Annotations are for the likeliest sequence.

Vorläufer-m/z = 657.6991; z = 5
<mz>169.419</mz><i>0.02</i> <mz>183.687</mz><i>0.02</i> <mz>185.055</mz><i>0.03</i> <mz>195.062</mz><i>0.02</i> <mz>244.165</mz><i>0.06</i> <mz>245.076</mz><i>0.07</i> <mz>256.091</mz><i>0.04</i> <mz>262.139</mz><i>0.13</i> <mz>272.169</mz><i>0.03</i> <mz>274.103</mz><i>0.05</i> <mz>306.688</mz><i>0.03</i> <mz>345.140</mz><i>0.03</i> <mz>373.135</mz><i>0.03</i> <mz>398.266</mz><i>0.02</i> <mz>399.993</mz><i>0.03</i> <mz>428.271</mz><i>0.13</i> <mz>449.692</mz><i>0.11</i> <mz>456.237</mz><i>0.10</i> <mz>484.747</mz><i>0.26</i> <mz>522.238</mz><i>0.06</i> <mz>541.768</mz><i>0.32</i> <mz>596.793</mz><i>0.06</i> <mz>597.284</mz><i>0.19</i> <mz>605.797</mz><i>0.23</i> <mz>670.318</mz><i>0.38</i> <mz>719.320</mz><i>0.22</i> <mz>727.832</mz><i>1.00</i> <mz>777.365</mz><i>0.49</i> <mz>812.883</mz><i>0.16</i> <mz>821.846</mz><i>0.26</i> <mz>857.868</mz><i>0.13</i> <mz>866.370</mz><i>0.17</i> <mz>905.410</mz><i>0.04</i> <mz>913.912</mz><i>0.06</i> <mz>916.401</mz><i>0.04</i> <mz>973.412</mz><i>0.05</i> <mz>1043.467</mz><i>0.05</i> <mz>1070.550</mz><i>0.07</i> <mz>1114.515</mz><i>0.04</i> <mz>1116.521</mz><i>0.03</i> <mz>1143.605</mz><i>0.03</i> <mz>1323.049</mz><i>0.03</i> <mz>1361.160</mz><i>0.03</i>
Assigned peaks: {"y2 +PR": 272.17, "y3 +R": 428.27, "y8++": 456.24, "y9++ +G": 484.75, "y10++ +N": 541.77, "y11++ +Q": 605.80, "y12++ +E": 670.32, "y13++ +D": 727.83, "y14++ +V": 777.37, "y15++ +A": 812.88, "y17++ +DS": 913.91, "b9": 1043.47, "b9++": 522.24, "b10 +A": 1114.52, "b17++": 866.37, "b19++ +VD": 973.41, "y11-H2O++": 596.79, "y11-NH3++": 597.28, "y13-NH3++": 719.32, "b16-H2O++": 821.85, "internal DE": 245.08, "internal ASD-H2O": 256.09, "internal ASD": 274.10, "internal ASDA": 345.14, "internal DEQ": 373.14}
Match: KNNDDDKNVASDAADSAVDEQNGPAAEDRPR (prob. 90%)
Modifications: none; Calculated mass: 3283.4573 Da; Mass error: +0.5 ppm; Explained intensity: 84%; Bonds covered: 13 of 30; Neutral mass: 3283.459 Da

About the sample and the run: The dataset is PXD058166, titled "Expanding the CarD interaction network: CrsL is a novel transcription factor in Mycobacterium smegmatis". The sample was obtained from Mycolicibacterium smegmatis. Experimental condition: material: cells; genotype: CarD-FLAG; treatment: anhydrotetracycline induction; dose: 1 ng/mL anhydrotetracycline; time: stationary phase (24 h); medium: Middlebrook 7H9 with 0.2% glycerol and 0.05% Tween 80; extract: anti-FLAG immunoprecipitation eluate. Enzyme: trypsin. Fragmentation by HCD; spectra measured on Orbitrap Fusion Lumos.